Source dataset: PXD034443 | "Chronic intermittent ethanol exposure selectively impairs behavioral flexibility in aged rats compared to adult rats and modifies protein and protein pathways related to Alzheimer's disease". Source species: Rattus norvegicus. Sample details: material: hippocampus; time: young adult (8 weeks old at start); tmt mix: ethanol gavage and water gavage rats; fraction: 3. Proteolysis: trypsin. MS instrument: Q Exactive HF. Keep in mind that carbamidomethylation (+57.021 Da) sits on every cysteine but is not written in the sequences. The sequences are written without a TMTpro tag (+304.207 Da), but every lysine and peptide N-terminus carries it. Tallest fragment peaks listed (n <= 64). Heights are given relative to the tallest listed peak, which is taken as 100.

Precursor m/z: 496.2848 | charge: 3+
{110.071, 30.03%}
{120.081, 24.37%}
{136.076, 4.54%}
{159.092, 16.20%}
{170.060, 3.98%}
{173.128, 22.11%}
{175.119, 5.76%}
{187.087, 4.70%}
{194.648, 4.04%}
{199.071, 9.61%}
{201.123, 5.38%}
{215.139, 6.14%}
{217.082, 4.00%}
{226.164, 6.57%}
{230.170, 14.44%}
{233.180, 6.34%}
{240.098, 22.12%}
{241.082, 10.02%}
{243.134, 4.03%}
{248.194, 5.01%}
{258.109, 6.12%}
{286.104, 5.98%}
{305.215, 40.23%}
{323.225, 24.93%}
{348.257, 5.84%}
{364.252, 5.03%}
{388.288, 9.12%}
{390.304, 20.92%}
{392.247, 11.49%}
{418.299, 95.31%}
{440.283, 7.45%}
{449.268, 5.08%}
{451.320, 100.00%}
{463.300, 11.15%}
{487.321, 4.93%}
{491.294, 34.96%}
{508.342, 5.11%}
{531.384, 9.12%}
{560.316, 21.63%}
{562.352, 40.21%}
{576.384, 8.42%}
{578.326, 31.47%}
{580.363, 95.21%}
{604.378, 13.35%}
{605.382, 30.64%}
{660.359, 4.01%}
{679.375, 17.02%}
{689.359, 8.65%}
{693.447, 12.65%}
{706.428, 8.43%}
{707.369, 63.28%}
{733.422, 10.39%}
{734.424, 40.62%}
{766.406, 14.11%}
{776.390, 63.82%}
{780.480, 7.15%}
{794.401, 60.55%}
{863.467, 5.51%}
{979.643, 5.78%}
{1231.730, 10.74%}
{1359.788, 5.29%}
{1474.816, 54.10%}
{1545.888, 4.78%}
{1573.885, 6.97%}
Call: WSESLEK 99%
Mass error: +0.1 ppm
Bonds covered: 6 of 6
From protein: Regulator of G-protein signaling 3 (Rgs3, P49797)
Residues: 839-845
Residues whose order the peaks leave open: none
Assignments:
{110.071, 30.03%} [?]
{120.081, 24.37%} [?]
{136.076, 4.54%} [?]
{159.092, 16.20%} [immonium W]
{170.060, 3.98%} [?]
{173.128, 22.11%} [int. SL-CO]
{175.119, 5.76%} [?]
{187.087, 4.70%} [?]
{194.648, 4.04%} [?]
{199.071, 9.61%} [int. SE-H2O]
{201.123, 5.38%} [int. SL]
{215.139, 6.14%} [int. LE-CO]
{217.082, 4.00%} [int. SE]
{226.164, 6.57%} [y1++]
{230.170, 14.44%} [?]
{233.180, 6.34%} [?]
{240.098, 22.12%} [?]
{241.082, 10.02%} [?]
{243.134, 4.03%} [int. LE]
{248.194, 5.01%} [?]
{258.109, 6.12%} [?]
{286.104, 5.98%} [?]
{305.215, 40.23%} [whole tag]
{323.225, 24.93%} [?]
{348.257, 5.84%} [?]
{364.252, 5.03%} [?]
{388.288, 9.12%} [?]
{390.304, 20.92%} [?]
{392.247, 11.49%} [?]
{418.299, 95.31%} [?]
{440.283, 7.45%} [?]
{449.268, 5.08%} [?]
{451.320, 100.00%} [y1]
{463.300, 11.15%} [a1]
{487.321, 4.93%} [?]
{491.294, 34.96%} [b1]
{508.342, 5.11%} [?]
{531.384, 9.12%} [?]
{560.316, 21.63%} [b2-H2O]
{562.352, 40.21%} [y2-H2O]
{576.384, 8.42%} [?]
{578.326, 31.47%} [b2]
{580.363, 95.21%} [y2]
{604.378, 13.35%} [?]
{605.382, 30.64%} [?]
{660.359, 4.01%} [?]
{679.375, 17.02%} [a3]
{689.359, 8.65%} [b3-H2O]
{693.447, 12.65%} [y3]
{706.428, 8.43%} [?]
{707.369, 63.28%} [b3]
{733.422, 10.39%} [?]
{734.424, 40.62%} [?]
{766.406, 14.11%} [a4]
{776.390, 63.82%} [b4-H2O]
{780.480, 7.15%} [y4]
{794.401, 60.55%} [b4]
{863.467, 5.51%} [?]
{979.643, 5.78%} [?]
{1231.730, 10.74%} [?]
{1359.788, 5.29%} [?]
{1474.816, 54.10%} [?]
{1545.888, 4.78%} [?]
{1573.885, 6.97%} [?]